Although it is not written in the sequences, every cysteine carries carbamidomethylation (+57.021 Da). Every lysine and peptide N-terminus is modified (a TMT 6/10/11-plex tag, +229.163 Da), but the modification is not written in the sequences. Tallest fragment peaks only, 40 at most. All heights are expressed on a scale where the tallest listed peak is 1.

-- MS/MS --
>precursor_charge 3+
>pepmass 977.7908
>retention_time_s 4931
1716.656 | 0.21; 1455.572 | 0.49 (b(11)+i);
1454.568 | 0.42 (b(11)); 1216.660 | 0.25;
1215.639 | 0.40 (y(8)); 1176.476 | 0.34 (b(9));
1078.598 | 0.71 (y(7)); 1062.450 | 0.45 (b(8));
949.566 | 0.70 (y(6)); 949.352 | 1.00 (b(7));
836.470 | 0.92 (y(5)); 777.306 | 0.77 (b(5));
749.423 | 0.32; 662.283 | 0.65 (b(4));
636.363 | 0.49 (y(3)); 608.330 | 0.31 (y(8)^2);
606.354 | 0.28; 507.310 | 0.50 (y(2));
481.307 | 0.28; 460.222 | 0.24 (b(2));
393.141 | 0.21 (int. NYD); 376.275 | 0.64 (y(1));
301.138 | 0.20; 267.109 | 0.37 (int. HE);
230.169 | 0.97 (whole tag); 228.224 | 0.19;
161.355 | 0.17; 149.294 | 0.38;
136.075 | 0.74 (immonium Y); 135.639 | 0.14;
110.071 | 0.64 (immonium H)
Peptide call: DDSDN(+0.98)GDINYDYVHELSLEMK 99%
Calculated mass: 2930.3533 Da
Precursor error: -0.9 ppm
Explained intensity: 83%
Cleavages seen: 14 of 20
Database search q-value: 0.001
Order not fixed by the main ion series: D1-D2, S3-D4, G6-D7, Y10-D11, Y12-V13, S17-L18

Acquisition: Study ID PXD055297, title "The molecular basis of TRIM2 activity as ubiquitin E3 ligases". The study's record names Homo sapiens and Mus musculus. Conditions of this sample: method: TMT isobaric labelling, high pH reversed-phase fractionation, nanoLC-MS/MS DDA; fraction: fraction 7. Peptides were produced with trypsin as the protease. Which fragmentation method? HCD.